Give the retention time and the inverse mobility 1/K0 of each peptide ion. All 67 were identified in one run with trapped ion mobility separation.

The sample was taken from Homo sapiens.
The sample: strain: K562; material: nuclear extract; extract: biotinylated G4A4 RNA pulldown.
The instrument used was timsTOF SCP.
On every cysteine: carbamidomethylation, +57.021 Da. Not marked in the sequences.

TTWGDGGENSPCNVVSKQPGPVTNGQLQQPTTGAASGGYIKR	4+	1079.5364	22.5	1.082
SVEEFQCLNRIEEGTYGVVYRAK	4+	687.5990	31.9	0.922
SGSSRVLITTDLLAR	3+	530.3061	26.8	0.761
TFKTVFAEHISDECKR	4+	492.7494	18.9	0.794
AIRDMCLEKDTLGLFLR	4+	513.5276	35.2	0.801
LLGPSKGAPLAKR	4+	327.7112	11.9	0.717
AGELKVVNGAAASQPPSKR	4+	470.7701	12.6	0.808
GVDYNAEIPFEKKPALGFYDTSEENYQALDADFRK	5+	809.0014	33.2	1.036
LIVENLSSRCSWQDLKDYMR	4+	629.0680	32.3	0.866
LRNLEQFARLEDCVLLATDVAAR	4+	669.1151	40.7	0.907
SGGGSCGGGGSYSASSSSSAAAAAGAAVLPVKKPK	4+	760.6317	19.8	1.014
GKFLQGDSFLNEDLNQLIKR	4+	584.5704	34.8	0.822
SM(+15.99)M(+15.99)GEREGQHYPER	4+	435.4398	7.2	0.745
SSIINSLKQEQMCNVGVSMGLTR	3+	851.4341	31.5	0.990
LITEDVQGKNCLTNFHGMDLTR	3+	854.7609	26.9	1.040
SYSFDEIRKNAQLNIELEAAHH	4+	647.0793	29.7	0.852
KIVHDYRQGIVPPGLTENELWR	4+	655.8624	27.7	0.953
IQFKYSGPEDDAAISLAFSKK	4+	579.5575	29.8	0.867
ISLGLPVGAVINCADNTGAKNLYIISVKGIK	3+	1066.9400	40.6	1.259
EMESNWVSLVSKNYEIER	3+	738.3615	34.3	0.890
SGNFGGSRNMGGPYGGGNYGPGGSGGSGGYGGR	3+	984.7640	19.1	0.955
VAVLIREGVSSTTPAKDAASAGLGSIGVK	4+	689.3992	27.5	0.972
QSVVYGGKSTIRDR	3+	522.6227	11.0	0.812
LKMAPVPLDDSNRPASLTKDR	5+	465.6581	18.7	0.835
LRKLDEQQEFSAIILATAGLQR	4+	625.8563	38.7	0.905
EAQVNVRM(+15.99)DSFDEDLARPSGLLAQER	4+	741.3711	27.5	0.951
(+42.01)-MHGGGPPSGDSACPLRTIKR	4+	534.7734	17.0	0.851
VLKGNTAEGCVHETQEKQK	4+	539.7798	7.9	0.832
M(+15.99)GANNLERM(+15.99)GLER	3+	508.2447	13.6	0.794
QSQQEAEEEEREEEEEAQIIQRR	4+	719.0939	21.4	0.945
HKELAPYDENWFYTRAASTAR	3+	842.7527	24.8	1.026
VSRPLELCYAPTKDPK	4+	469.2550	17.8	0.793
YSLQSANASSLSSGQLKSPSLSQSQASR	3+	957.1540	22.7	1.005
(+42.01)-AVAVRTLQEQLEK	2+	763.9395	35.7	1.057
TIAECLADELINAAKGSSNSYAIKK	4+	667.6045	40.9	0.904
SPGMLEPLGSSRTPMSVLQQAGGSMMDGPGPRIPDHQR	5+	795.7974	33.5	0.995
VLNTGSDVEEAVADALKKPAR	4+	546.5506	31.0	0.821
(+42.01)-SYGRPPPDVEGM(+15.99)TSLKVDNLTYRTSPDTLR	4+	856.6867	25.7	1.049
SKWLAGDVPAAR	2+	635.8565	19.2	0.930
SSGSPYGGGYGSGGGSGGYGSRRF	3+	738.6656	18.1	0.924
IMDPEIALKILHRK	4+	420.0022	27.7	0.758
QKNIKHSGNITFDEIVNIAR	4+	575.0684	26.8	0.864
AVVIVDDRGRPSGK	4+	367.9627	11.9	0.711
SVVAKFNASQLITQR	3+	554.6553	25.1	0.842
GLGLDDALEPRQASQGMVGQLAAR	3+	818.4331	30.2	0.947
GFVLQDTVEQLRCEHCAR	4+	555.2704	27.8	0.805
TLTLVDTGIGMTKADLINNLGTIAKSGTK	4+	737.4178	39.8	0.992
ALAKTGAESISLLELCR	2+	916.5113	29.5	1.123
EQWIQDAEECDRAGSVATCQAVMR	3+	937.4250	27.0	0.986
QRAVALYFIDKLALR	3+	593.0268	34.9	0.880
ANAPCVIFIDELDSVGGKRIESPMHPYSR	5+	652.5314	36.1	0.927
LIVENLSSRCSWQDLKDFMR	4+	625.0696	35.0	0.839
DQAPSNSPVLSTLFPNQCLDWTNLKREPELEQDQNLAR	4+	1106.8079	39.1	1.003
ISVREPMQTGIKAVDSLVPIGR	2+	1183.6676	33.1	1.315
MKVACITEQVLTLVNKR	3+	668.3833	35.4	0.922
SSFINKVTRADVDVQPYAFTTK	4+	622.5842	27.5	0.919
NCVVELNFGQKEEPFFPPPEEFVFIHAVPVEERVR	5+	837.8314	41.5	1.050
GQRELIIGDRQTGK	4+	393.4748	12.8	0.727
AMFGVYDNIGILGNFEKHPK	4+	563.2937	34.9	0.809
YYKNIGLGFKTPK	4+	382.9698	19.4	0.739
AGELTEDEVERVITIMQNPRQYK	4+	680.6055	38.2	0.874
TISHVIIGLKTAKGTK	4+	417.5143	15.4	0.745
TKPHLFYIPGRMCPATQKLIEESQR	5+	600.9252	25.9	0.921
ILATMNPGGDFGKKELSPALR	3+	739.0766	24.5	0.969
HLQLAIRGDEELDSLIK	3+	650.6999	30.3	0.918
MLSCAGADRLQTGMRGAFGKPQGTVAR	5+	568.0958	21.2	0.911
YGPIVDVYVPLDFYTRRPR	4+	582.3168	35.2	0.829